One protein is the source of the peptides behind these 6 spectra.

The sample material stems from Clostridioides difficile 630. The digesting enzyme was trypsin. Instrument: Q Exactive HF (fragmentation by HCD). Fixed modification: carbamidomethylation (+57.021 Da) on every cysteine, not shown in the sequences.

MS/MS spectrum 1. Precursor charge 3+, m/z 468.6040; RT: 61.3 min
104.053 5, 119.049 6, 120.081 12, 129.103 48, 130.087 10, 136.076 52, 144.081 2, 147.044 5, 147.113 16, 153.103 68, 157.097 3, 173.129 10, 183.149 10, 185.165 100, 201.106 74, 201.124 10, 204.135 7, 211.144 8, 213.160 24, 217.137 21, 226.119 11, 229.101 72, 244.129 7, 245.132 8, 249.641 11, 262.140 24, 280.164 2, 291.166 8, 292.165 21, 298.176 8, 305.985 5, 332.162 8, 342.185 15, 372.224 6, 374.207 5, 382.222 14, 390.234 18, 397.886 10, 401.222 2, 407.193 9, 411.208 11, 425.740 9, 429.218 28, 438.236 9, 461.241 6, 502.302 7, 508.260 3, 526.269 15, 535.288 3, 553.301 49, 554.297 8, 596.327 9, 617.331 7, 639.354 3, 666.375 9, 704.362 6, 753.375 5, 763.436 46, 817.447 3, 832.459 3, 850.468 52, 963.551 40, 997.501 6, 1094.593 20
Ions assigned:
- y(1) +K, 147.113
- y(2) +D, 262.140
- y(3) +K, 390.234
- y(4) +Y, 553.301
- y(6) +PI, 763.436
- y(6)(2+), 382.222
- y(7) +S, 850.468
- y(7)(2+), 425.740
- y(8) +I, 963.551
- y(9) +M, 1094.593
- y(10)(2+) +P, 596.327
- y(10)(3+), 397.886
- b(2) +IV, 213.160
- y(1)-18, 129.103
- y(1)-17, 130.087
- y(2)-18, 244.129
- y(3)-18, 372.224
- y(4)-18, 535.288
- y(7)-18, 832.459
- a(2), 185.165
- internal IS-28, 173.129
- internal PI-28, 183.149
- internal PM-28, 201.106
- internal IS, 201.124
- internal PI, 211.144
- internal MI-28, 217.137
- internal PM, 229.101
- internal MI, 245.132
- internal ISP-18, 280.164
- internal YK, 292.165
- internal ISP, 298.176
- internal MIS, 332.162
- internal PMI, 342.185
- internal PIY, 374.207
- internal YKD, 407.193
- internal PMIS, 429.218
- internal SPIY, 461.241
- internal PIYK, 502.302
- internal PMISP, 526.269
- internal PIYKD, 617.331
- internal PMISPI, 639.354
- M immonium, 104.053
- Y immonium, 136.076
Proposed peptides:
#1 IVPMISPIYKDK	99%

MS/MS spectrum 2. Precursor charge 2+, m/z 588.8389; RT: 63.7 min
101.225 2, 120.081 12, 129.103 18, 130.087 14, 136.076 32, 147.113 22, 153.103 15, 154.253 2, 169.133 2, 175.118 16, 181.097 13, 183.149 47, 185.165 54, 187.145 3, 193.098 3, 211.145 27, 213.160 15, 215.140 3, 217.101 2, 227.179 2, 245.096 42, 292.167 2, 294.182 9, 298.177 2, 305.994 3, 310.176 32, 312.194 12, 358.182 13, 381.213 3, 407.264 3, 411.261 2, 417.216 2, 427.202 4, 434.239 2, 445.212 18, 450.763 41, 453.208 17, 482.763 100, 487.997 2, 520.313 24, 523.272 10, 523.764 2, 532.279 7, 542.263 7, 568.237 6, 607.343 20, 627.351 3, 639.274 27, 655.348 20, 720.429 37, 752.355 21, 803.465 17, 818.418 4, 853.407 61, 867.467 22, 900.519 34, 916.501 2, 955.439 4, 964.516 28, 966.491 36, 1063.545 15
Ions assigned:
- y(1) +K, 147.113
- y(2) +Y, 310.176
- y(4) +PI, 520.313
- y(5) +S, 607.343
- y(6) +I, 720.429
- y(7) +M[+15.9949], 867.467
- y(7)(2+), 434.239
- y(8) +P, 964.516
- y(8)(2+), 482.763
- b(2) +IV, 213.160
- y(1)-18, 129.103
- y(1)-17, 130.087
- y(2)-18, 292.167
- y(7)-64, 803.465
- y(8)-64, 900.519
- y(8)-64(2+), 450.763
- a(2), 185.165
- internal ISP, 298.177
- internal PM[+15.9949]I, 358.182
- internal ISPI, 411.261
- internal PM[+15.9949]IS, 445.212
- internal PM[+15.9949]ISP, 542.263
- internal PM[+15.9949]ISPI, 655.348
- Y immonium, 136.076
Proposed peptides:
#1 IVPM[+15.9949]ISPIYK	99%

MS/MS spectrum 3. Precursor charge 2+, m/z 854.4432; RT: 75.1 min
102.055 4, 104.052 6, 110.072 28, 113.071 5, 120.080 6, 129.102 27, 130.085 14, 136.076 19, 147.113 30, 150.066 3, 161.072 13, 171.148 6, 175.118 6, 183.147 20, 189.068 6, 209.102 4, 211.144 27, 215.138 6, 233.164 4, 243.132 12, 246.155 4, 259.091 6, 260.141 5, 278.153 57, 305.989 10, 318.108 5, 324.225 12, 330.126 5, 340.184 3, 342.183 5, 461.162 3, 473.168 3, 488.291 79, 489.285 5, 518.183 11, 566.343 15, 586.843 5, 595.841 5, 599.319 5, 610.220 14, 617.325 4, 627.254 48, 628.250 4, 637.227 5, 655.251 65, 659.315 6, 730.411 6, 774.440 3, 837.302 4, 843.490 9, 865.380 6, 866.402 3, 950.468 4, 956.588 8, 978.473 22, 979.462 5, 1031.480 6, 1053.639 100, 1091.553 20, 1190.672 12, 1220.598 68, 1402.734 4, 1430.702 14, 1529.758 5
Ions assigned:
- y(1) +K, 147.113
- y(2) +M, 278.153
- y(4) +PI, 488.291
- y(5) +E, 617.325
- y(6) +L, 730.411
- y(7) +L, 843.490
- y(8) +I, 956.588
- y(9) +P, 1053.639
- y(10)(2+) +H, 595.841
- b(2) +GM, 189.068
- b(3) +E, 318.108
- b(5) +EA, 518.183
- b(6) +H, 655.251
- b(8) +PI, 865.380
- b(9) +L, 978.473
- b(10) +L, 1091.553
- b(11) +E, 1220.598
- y(1)-18, 129.102
- y(1)-17, 130.085
- y(2)-18, 260.141
- y(5)-18, 599.319
- y(10)-18(2+), 586.843
- b(6)-18, 637.227
- a(2), 161.072
- a(6), 627.254
- a(9), 950.468
- internal PI-28, 183.147
- internal AH, 209.102
- internal PI, 211.144
- internal LE-28, 215.138
- internal LE, 243.132
- internal EE, 259.091
- internal PIL, 324.225
- internal EEA, 330.126
- internal LEP, 340.184
- internal PIM, 342.183
- E immonium, 102.055
- M immonium, 104.052
- H immonium, 110.072
Proposed peptides:
#1 GMEEAHPILLEPIMK	99%

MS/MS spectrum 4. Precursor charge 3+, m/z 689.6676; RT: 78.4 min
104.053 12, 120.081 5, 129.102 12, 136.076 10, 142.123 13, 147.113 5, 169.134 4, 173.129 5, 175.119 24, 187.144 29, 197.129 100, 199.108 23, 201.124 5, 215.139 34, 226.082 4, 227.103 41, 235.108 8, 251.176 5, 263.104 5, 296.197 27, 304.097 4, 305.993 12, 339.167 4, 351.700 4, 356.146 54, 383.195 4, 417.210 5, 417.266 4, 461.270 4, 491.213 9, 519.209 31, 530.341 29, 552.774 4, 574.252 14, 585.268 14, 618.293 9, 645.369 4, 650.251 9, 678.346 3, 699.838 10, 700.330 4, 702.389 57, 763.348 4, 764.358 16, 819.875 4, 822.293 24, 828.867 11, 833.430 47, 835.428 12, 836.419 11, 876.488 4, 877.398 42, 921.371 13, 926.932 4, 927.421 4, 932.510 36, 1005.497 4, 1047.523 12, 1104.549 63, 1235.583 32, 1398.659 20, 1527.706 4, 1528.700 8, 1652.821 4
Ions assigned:
- y(1) +R, 175.119
- y(4) +INK, 530.341
- y(5) +D, 645.369
- y(6) +G, 702.389
- y(6)(2+), 351.700
- y(7) +M, 833.430
- y(8) +V, 932.510
- y(9) +D, 1047.523
- y(10) +G, 1104.549
- y(10)(2+), 552.774
- y(11) +M, 1235.583
- y(11)(2+), 618.293
- y(12) +Y, 1398.659
- y(12)(2+), 699.838
- y(13) +E, 1527.706
- y(13)(2+), 764.358
- y(14)(2+) +E, 828.867
- y(15)(2+) +P, 877.398
- y(15)(3+), 585.268
- y(16)(2+) +V, 926.932
- b(2) +IT, 215.139
- y(14)-18(2+), 819.875
- b(2)-18, 197.129
- b(3)-18, 296.197
- a(2), 187.144
- internal TV-28, 173.129
- internal PE-28, 199.108
- internal TV, 201.124
- internal PE, 227.103
- internal MGD, 304.097
- internal PEE, 356.146
- internal PEEY, 519.209
- internal PEEYM, 650.251
- M immonium, 104.053
- Y immonium, 136.076
Proposed peptides:
#1 ITVPEEYMGDVMGDINKR	99%

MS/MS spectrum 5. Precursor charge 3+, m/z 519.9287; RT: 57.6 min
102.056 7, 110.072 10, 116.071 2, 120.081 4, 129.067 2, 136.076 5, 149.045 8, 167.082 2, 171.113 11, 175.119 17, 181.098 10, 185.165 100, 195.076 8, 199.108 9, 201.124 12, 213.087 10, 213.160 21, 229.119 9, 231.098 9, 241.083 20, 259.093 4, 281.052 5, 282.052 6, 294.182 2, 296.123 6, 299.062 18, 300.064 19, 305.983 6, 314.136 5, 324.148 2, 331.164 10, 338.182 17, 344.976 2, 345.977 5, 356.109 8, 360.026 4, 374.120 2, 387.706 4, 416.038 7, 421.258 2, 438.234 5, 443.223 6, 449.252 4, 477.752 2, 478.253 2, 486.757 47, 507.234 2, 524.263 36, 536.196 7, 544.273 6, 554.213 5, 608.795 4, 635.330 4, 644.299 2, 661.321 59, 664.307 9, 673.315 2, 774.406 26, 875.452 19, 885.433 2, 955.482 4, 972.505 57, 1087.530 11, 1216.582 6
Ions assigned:
- y(1) +R, 175.119
- y(2) +Y, 338.182
- y(3) +W, 524.263
- y(4) +H, 661.321
- y(4)(2+), 331.164
- y(5) +L, 774.406
- y(5)(2+), 387.706
- y(6) +T, 875.452
- y(6)(2+), 438.234
- y(7) +P, 972.505
- y(7)(2+), 486.757
- y(8) +D, 1087.530
- y(8)(2+), 544.273
- y(9) +E, 1216.582
- y(9)(2+), 608.795
- y(10)(2+) +E, 673.315
- b(2) +LV, 213.160
- y(3)-17, 507.234
- y(4)-17, 644.299
- y(7)-17, 955.482
- y(7)-18(2+), 477.752
- y(10)-18(2+), 664.307
- a(2), 185.165
- internal PT-28, 171.113
- internal PT-18, 181.098
- internal PT, 199.108
- internal VE-28, 201.124
- internal DP, 213.087
- internal VE, 229.119
- internal EE-28, 231.098
- internal EE-18, 241.083
- internal EE, 259.093
- internal DPT-18, 296.123
- internal DPT, 314.136
- internal HW, 324.148
- internal EED-18, 356.109
- internal EED, 374.120
- internal PTLH, 449.252
- internal PTLHW, 635.330
- E immonium, 102.056
- H immonium, 110.072
- Y immonium, 136.076
- y(7)-18(2+) M+1, 478.253
Proposed peptides:
#1 LVEEDPTLHWYR	99%

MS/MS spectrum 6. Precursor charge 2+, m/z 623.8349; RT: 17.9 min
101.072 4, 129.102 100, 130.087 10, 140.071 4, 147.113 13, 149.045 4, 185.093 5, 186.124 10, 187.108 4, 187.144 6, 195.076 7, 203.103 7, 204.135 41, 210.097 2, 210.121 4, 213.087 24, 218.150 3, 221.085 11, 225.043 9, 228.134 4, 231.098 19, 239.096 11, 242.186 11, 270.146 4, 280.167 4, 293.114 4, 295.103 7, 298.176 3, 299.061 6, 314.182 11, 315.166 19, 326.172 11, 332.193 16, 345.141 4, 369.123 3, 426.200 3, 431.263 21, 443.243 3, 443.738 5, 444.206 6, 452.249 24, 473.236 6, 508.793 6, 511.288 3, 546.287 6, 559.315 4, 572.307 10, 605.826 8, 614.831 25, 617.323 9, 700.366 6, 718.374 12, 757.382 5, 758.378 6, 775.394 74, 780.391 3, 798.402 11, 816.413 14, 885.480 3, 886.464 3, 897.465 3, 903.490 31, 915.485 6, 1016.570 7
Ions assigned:
- y(1) +K, 147.113
- y(2) +G, 204.135
- y(3) +Q, 332.193
- y(4) +V, 431.263
- y(5) +D, 546.287
- y(6) +A, 617.323
- y(7) +T, 718.374
- y(8) +G, 775.394
- y(9) +K, 903.490
- y(9)(2+), 452.249
- y(10) +I, 1016.570
- y(10)(2+), 508.793
- y(11)(2+) +T, 559.315
- b(2) +ET, 231.098
- b(8), 816.413
- b(9) +V, 915.485
- y(1)-18, 129.102
- y(1)-17, 130.087
- y(2)-18, 186.124
- y(2)-17, 187.108
- y(3)-18, 314.182
- y(3)-17, 315.166
- y(7)-18, 700.366
- y(8)-18, 757.382
- y(9)-18, 885.480
- y(9)-17, 886.464
- y(9)-18(2+), 443.243
- y(9)-17(2+), 443.738
- b(2)-18, 213.087
- b(3)-18, 326.172
- b(5)-18, 511.288
- b(8)-18, 798.402
- b(9)-18, 897.465
- a(2), 203.103
- parent-18(2+), 614.831
- internal VQ, 228.134
- internal IK, 242.186
- internal GTAD, 345.141
- Q immonium, 101.072
Proposed peptides:
#1 ETIKGTADVQGK	99%

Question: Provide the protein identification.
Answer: Elongation factor G (EF-G) (fusA1, Q18CA6).

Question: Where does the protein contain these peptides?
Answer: IVPMISPIYK (143-152), IVPMISPIYKDK (143-154), LVEEDPTLHWYR (380-391), ETIKGTADVQGK (434-445), GMEEAHPILLEPIMK (540-554), ITVPEEYMGDVMGDINKR (557-574).

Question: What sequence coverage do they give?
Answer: Together they cover 69 out of 642 residues (11%).